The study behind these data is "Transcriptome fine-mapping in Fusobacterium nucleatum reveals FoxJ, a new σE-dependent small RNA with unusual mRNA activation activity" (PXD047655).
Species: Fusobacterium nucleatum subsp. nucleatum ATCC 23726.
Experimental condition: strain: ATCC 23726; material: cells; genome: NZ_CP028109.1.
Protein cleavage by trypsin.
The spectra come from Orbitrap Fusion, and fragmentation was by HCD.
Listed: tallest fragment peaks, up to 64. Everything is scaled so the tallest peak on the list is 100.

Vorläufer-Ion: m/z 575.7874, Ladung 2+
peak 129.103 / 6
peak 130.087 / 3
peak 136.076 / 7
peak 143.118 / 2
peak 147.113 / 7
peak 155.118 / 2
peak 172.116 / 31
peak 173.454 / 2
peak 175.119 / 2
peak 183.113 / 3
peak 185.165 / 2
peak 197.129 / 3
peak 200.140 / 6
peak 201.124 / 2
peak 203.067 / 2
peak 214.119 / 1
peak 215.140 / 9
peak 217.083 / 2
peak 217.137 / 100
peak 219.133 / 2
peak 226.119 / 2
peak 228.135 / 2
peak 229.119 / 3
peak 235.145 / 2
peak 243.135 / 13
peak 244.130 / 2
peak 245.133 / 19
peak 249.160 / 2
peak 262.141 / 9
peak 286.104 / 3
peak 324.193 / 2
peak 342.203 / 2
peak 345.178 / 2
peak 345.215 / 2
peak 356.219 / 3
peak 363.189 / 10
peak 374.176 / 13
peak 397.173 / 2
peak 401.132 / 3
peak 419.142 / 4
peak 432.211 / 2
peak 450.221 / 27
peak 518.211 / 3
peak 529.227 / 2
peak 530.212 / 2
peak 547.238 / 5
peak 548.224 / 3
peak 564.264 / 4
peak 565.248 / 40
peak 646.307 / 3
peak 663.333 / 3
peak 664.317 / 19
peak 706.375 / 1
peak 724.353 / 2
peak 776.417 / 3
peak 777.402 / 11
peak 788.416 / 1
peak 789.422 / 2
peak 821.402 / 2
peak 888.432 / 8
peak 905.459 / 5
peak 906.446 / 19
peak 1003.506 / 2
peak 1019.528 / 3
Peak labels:
| m/z | ion |
|---|---|
| 129.10 | y1-H2O |
| 130.09 | y1-NH3 |
| 147.11 | y1 |
| 203.07 | N(+0.98)S internal |
| 215.14 | IE-CO internal |
| 217.08 | TD internal |
| 217.14 | a2 |
| 243.14 | IE internal |
| 244.13 | y2-H2O |
| 245.13 | b2 |
| 262.14 | y2 |
| 324.19 | ELV-H2O internal |
| 342.20 | ELV internal |
| 345.18 | y3-H2O |
| 356.22 | IEL internal |
| 363.19 | y3 |
| 374.18 | b3 |
| 419.14 | N(+0.98)STD internal |
| 432.21 | y4-H2O |
| 450.22 | y4 |
| 547.24 | y5-H2O |
| 548.22 | y5-NH3 |
| 565.25 | y5 |
| 646.31 | y6-H2O |
| 664.32 | y6 |
| 777.40 | y7 |
| 888.43 | y8-H2O |
| 906.45 | y8 |
| 1019.53 | y9 |
Putative peptide: MIELVN(+0.98)STDK (confidence 98%)
Modifications: deamidation on N6 | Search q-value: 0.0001 | From protein: Small ribosomal subunit protein uS10 (rpsJ, Q8RIF4) | Location: 73-82 | Protein's organism: Fusobacterium nucleatum | Stretches of unproven order: none